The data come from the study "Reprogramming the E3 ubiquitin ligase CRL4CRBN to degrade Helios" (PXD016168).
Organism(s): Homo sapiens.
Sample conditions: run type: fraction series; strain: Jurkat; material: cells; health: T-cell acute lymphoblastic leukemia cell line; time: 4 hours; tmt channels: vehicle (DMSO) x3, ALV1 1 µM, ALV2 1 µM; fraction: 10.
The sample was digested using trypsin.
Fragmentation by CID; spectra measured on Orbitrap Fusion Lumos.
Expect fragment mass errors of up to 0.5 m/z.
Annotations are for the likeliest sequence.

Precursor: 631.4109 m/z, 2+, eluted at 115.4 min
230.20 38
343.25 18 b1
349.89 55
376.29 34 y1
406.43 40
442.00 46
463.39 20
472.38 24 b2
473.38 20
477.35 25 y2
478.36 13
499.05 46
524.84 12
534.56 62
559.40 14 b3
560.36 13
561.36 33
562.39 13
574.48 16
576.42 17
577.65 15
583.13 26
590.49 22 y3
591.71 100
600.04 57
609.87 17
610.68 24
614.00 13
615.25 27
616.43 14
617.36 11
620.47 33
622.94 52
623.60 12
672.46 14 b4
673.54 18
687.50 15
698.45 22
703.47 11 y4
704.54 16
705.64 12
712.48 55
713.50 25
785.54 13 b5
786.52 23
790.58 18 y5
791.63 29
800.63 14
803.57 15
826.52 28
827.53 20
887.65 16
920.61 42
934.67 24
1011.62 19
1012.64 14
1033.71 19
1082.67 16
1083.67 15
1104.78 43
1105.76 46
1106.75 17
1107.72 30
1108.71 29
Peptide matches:
- [TMT6plex]-IESLITK[TMT6plex] (90%)
Monoisotopic mass: 1260.8059 Da; Explained intensity: 12%; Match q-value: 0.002; Observed mass: 1260.807 Da; Order not fixed by the main ion series: none